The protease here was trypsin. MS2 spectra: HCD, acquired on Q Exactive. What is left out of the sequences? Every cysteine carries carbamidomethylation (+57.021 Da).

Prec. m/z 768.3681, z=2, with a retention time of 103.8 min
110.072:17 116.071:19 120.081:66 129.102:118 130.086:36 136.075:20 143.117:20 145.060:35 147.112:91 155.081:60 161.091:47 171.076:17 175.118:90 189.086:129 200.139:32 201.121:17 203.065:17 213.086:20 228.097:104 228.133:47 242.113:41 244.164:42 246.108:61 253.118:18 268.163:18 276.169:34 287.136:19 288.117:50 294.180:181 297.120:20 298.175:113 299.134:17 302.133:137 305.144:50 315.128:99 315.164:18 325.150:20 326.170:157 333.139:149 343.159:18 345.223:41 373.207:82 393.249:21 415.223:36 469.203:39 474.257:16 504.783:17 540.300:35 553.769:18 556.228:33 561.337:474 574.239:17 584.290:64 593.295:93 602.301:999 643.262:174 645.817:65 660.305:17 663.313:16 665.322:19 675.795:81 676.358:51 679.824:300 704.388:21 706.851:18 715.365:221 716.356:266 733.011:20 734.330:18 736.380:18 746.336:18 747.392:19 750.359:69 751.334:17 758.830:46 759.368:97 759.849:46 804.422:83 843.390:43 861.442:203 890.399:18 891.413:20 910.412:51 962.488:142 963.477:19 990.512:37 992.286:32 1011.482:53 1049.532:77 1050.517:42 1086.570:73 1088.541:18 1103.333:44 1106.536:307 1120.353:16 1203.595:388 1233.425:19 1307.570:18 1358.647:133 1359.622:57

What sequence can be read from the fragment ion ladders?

The precursor is at m/z 768.3681, its charge is 2+, and its neutral mass is 1534.722 Da.

For the y series, read from the C-terminus and start from water plus a proton (19.018):
y1 147.112: +128.094 = K
y2 294.180: +147.068 = F
y3 393.249: +99.069 = V
y5 561.337: +168.088 = a gap, perhaps A + P
y6 676.358: +115.021 = D
y7 747.392: +71.034 = A
y8 804.422: +57.030 = G
y9 861.442: +57.020 = G
y10 962.488: +101.046 = T
y11 1049.532: +87.044 = S
y12 1106.536: +57.004 = G
y13 1203.595: +97.059 = P
MH+ exceeds the last y ion by 332.13, corresponding to a gap, left open

The b series is read from the N-terminus and starts from a proton (1.007):
b2 189.086: +188.079 = a gap, perhaps G + M, or S + T
b3 246.108: +57.022 = G
b4 333.139: +87.031 = S
b 574.239: +241.100 = a gap, left open

Sequence with mass gaps: [gap 188.079]GSPGSTGGAD[gap 168.088]VFK.

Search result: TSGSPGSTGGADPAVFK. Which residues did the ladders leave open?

The gap of 188.079 is TS, calculated 188.080.
The gap of 168.088 is PA, calculated 168.090.
Whole peptide: calculated 1534.726 Da, measured 1534.722.

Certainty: 0.99
Matched peaks:
- 602.30: y13^2
- 561.34: y5
- 1203.60: y13
- 1106.54: y12
- 861.44: y9
- 294.18: y2
- 333.14: b4
- 962.49: y10
- 189.09: b2
- 129.10: y1-18
- 228.10: b3-18
- 315.13: b4-18
- 759.37: prec-18^2
- 593.30: y13-18^2
- 147.11: y1
- 804.42: y8
- 1049.53: y11
- 120.08: imm. F
- 645.82: y14^2
- 246.11: b3
- 155.08: PG internal
- 676.36: y6
- 305.14: a4
- 161.09: a2
- 759.85: prec-17^2
- 242.11: GSP internal
- 469.20: b6-18
- 130.09: y1-17
- 145.06: SG internal
- 276.17: y2-18
- 556.23: b7-18
- 393.25: y3
- 213.09: DP internal
- 287.14: TGGA internal
- 747.39: y7
- 665.32: y15-18^2
- 268.16: PAV internal
- 343.16: PGST internal
- 553.77: y12^2
- 1088.54: y12-18
- 171.08: b2-18
- 299.13: GSPG internal
- 574.24: b7